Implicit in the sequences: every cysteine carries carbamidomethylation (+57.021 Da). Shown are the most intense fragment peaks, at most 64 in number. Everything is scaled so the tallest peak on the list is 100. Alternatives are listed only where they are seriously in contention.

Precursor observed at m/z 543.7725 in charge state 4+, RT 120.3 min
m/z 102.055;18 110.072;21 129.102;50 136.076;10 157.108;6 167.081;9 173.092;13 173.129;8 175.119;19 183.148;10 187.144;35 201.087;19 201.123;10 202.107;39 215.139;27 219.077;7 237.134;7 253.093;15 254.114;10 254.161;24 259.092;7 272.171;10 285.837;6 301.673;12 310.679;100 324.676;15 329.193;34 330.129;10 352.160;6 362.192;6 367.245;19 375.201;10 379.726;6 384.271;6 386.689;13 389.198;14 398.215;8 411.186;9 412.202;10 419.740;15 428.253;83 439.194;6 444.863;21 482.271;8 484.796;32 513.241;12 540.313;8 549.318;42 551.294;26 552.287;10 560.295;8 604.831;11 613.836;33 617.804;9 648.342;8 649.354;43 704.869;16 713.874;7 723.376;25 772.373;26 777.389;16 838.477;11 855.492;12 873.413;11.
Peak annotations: {"y1 +R": 175.119, "y2 +P": 272.171, "y6++": 379.726, "y7 +P": 855.492, "y7++": 428.253, "y7+++": 285.837, "y8++ +L": 484.796, "y9++ +E": 549.318, "y10++ +E": 613.836, "y11++ +A": 649.354, "y12++ +E": 713.874, "b2 +RP": 254.161, "b3 +L": 367.245, "b4 +D": 482.271, "y1-H2O": 157.108, "y7-NH3": 838.477, "y7-NH3++": 419.740, "y9-H2O++": 540.313, "y10-H2O++": 604.831, "y12-H2O++": 704.869, "b2-NH3": 237.134, "b5-H3PO4": 551.294, "b6-H3PO4": 648.342, "b6-H3PO4++": 324.676, "b7-H3PO4": 777.389, "b7-H3PO4++": 389.198, "internal-EA-CO": 173.092, "internal-EA": 201.087, "internal-EE": 259.092, "internal-EAE": 330.129, "Imm-E": 102.055}
Suggested sequence: RPLDS(ph)PEAEELPAMKRPR
Confidence: high, 99%
Modifications: phosphorylation on S5 | Elemental formula: C89H151N28O31PS | Theoretical neutral mass: 2171.0558 Da | Precursor mass error: +2.3 ppm | Backbone bonds with an ion: 12 of 17 | Source protein: Transcription initiation factor TFIID subunit 3 (TAF3, Q5VWG9) | Organism: Homo sapiens

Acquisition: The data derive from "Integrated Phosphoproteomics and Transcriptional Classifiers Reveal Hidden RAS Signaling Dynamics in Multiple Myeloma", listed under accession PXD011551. The sample was taken from Homo sapiens. Proteolysis was carried out with trypsin. Instrument and fragmentation method: Q Exactive Plus, HCD.